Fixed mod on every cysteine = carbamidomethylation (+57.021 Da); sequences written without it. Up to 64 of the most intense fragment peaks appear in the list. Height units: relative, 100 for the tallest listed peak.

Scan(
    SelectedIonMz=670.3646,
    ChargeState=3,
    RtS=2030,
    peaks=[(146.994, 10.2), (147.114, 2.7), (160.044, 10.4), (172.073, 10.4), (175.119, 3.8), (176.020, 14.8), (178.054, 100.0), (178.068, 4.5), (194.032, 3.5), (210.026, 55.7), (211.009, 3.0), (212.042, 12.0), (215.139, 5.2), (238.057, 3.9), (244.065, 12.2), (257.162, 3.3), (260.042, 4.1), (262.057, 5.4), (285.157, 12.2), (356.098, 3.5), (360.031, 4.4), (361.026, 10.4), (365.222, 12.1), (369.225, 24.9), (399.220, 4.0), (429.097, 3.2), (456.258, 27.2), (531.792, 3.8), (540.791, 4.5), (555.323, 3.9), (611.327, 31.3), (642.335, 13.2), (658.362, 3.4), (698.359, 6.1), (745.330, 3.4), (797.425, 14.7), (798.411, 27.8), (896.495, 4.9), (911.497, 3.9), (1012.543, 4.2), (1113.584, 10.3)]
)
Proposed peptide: TSRPAQGVVTTLENVSPPR
ID confidence: 99%
Close rivals: -
Modified residues: none
Formula: C85H145N27O29
Precursor mass error: +0.9 ppm
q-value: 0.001
Protein match: Fibronectin (FN1, P02751)
Protein positions: 1891-1909
Organism: Homo sapiens
Residues whose order the peaks leave open: T1-G7, E13-N14
Annotation: 175.119 y1, 369.225 y3, 456.258 y4, 555.323 y5, 798.411 y7, 911.497 y8, 1012.543 y9, 1113.584 y10, 698.359 b7, 797.425 b8, 399.220 b8 2+, 896.495 b9, 540.791 b11-H2O 2+, 285.157 int QGV

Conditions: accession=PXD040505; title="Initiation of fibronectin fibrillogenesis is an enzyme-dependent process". Sampled organism(s): Homo sapiens. Digest: trypsin. Fragmentation technique: HCD.